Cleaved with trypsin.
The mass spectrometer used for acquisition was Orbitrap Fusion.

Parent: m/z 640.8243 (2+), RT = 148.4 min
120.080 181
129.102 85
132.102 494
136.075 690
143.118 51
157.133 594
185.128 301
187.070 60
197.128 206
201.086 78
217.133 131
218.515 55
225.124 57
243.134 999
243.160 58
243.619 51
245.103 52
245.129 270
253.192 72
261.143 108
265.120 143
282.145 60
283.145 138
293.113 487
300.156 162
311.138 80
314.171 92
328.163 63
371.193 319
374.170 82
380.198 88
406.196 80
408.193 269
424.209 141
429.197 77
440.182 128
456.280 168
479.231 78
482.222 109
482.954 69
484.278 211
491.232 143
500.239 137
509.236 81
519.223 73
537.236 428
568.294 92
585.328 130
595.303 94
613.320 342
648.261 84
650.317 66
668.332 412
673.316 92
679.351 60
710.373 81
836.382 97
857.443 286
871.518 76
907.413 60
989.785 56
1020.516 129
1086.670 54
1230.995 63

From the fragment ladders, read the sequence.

Precursor (2+) at m/z 640.8243: neutral mass 1279.634 Da.

y ladder as read from the C-terminus, with water plus a proton (19.018) as the base:
y1 132.102: +113.084 = L/I
y2 261.143: +129.041 = E
y3 424.209: +163.066 = Y
y5 668.332: +244.123 = a mass that would fit F + P, or L/I + M
Remainder from the last y ion to MH+: 612.31 = residues left unassigned

b-ion series, N-terminus onward, starting at 1.007 (a proton):
b2 185.128: +184.121 = a mass that would fit A + L/I
b3 314.171: +129.043 = E
b4 371.193: +57.022 = G
b5 484.278: +113.085 = L/I
b6 613.320: +129.042 = E
b7 710.373: +97.053 = P
b8 857.443: +147.070 = F
b9 1020.516: +163.073 = Y
Last b -> MH+ - H2O (whole peptide): 242.11 = a mass that would fit E + L/I, or N + Q

These singly charged ions give only part of the sequence: [184.121]EGLEPFYEL. Any L could be I.

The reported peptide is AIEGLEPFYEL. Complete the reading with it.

184.121 Da is AI, whose residues add up to 184.121.
Calculated mass 1279.634 Da; observed 1279.634 Da.

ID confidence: 99%
Peaks accounted for: [(132.102, "y1 +L"), (261.143, "y2 +E"), (424.209, "y3 +Y"), (668.332, "y5 +PF"), (185.128, "b2 +AI"), (314.171, "b3 +E"), (371.193, "b4 +G"), (484.278, "b5 +L"), (613.320, "b6 +E"), (710.373, "b7 +P"), (857.443, "b8 +F"), (1020.516, "b9 +Y"), (243.134, "y2-H2O"), (406.196, "y3-H2O"), (650.317, "y5-H2O"), (595.303, "b6-H2O"), (157.133, "a2"), (456.280, "a5"), (585.328, "a6"), (187.070, "int EG"), (217.133, "int PF-CO"), (245.129, "int PF"), (265.120, "int YE-CO"), (282.145, "int IEG-H2O"), (283.145, "int FY-CO"), (293.113, "int YE"), (300.156, "int IEG"), (311.138, "int FY"), (374.170, "int EPF"), (408.193, "int PFY"), (429.197, "int EGLE"), (440.182, "int FYE"), (537.236, "int EPFY"), (120.080, "imm. F"), (136.075, "imm. Y")]